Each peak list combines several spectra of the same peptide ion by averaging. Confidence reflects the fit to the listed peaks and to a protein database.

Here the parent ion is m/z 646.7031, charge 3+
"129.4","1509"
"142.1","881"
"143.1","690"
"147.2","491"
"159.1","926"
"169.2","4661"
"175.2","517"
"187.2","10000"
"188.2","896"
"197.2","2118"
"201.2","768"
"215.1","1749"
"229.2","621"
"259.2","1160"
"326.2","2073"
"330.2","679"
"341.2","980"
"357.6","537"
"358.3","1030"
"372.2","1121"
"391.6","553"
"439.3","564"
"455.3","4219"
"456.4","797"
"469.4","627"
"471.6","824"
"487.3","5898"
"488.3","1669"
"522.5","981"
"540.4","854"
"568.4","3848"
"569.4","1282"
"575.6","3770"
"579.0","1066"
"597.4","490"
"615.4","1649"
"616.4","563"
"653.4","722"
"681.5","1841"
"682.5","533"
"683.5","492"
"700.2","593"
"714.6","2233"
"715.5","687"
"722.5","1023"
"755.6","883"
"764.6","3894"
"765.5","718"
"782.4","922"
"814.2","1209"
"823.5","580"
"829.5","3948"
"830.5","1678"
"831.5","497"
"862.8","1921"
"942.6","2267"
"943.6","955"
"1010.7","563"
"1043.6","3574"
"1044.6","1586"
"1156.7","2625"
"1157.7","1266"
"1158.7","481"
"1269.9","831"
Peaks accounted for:
mz,ion
147.2,y1 +K
487.3,y4 +PGW
615.4,y5 +K
714.6,y6 +V
829.5,y7 +D
942.6,y8 +I
1043.6,y9 +T
522.5,y9 2+
1156.7,y10 +L
579.0,y10 2+
1269.9,y11 +I
700.2,y12 2+ +E
764.6,y13 2+ +E
814.2,y14 2+ +V
862.8,y15 2+ +P
575.6,y15 3+
215.1,b2 +TI
540.4,b5 +PVE
782.4,b7 +EI
372.2,y3-H2O
469.4,y4-H2O
597.4,y5-H2O
755.6,y13-H2O 2+
197.2,b2-H2O
439.3,b8-H2O 2+
653.4,b12-H2O 2+
187.2,a2
159.1,Imm-W
488.3,y4 isotope
616.4,y5 isotope
715.5,y6 isotope
830.5,y7 isotope
943.6,y8 isotope
1044.6,y9 isotope
1157.7,y10 isotope
Likeliest peptide: TIPVEEILTIDVKPGWK (prob. 99%)
Chemical formula: C91H148N20O26 | Theoretical neutral mass: 1937.0874 Da | Order not shown by the fragments: T1-I2, P14-W16

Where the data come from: The sample originates from Zea mays. Peptides were fragmented with HCD. Fragment m/z values are accurate only to about 0.5.